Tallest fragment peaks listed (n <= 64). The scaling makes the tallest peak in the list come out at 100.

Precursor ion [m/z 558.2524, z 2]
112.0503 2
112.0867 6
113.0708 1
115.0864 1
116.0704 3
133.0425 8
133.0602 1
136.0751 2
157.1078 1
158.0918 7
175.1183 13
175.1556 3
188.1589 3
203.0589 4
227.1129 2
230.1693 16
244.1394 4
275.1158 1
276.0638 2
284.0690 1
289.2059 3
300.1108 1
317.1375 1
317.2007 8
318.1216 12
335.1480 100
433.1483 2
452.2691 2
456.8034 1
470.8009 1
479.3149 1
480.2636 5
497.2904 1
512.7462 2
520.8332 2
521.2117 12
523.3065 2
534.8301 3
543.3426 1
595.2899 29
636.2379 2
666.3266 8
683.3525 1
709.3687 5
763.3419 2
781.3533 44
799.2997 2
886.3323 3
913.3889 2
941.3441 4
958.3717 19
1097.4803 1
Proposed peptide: [TMT6plex]-SYDADC[Carbamidomethyl]R
Assignment confidence: almost certain, 99%
Other candidates: none
Modified residues: a TMT 6/10/11-plex tag on the N-terminus and carbamidomethylation on C6
Calculated monoisotopic mass: 1114.4916 Da
Precursor error: -1.2 ppm
Bond coverage: 6 of 6
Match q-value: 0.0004
From protein: Uncharacterized protein (NEMVEDRAFT_v1g204045, A7RYK3)
Location: 526-532
Order not fixed by the main ion series: none
Labelled peaks: 112.0867 (imm(R-NH3)) | 133.0425 (imm(C(cam))) | 136.0751 (imm(Y)) | 157.1078 (y1-H2O+) | 158.0918 (y1-NH3+) | 175.1183 (y1+) | 230.1693 (whole tag) | 276.0638 (int DC[Carbamidomethyl]) | 289.2059 (a1+) | 317.1375 (y2-H2O+) | 317.2007 (b1+) | 318.1216 (y2-NH3+) | 335.1480 (y2+) | 433.1483 (y3-NH3+) | 452.2691 (a2+) | 480.2636 (b2+) | 521.2117 (y4+) | 595.2899 (b3+) | 636.2379 (y5+) | 666.3266 (b4+) | 763.3419 (b5-H2O+) | 781.3533 (b5+) | 799.2997 (y6+)

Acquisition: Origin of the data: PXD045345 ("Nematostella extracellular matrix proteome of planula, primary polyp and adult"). Sampled organism(s): Nematostella vectensis. Sample conditions: material: decellularized mesoglea (extracellular matrix). Proteins were cut into peptides with trypsin. Measured on Q Exactive.